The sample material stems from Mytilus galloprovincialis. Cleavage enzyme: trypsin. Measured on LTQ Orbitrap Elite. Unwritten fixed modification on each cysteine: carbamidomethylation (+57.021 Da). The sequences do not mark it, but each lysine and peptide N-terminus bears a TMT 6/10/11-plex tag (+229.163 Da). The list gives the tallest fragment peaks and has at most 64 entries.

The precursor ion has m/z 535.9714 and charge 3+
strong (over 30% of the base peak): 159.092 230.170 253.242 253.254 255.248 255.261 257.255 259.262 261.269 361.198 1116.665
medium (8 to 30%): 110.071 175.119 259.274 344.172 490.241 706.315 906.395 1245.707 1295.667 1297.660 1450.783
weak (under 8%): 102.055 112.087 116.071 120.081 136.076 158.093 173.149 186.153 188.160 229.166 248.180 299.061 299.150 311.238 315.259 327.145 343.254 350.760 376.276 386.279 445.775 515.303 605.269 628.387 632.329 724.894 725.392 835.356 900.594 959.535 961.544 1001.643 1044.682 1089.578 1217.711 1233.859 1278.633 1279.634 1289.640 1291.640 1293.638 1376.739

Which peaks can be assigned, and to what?
175.119 → y1+
361.198 → y2+
490.241 → y3+
605.269 → y4+
706.315 → y5+
835.356 → y6+
906.395 → y7+
632.329 → y8++
343.254 → b1+
350.760 → b2++
386.279 → b3++
900.594 → b4+
1001.643 → b5+
1116.665 → b6+
1245.707 → b7+
158.093 → y1-NH3+
344.172 → y2-NH3+
315.259 → a1+
1217.711 → a7+
102.055 → imm. E
112.087 → imm. R-NH3
159.092 → imm. W
230.170 → intact tag

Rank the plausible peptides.
LKAETDEWR
Certainty: 99%

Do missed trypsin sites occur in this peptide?
Yes: after K2 (1 in all).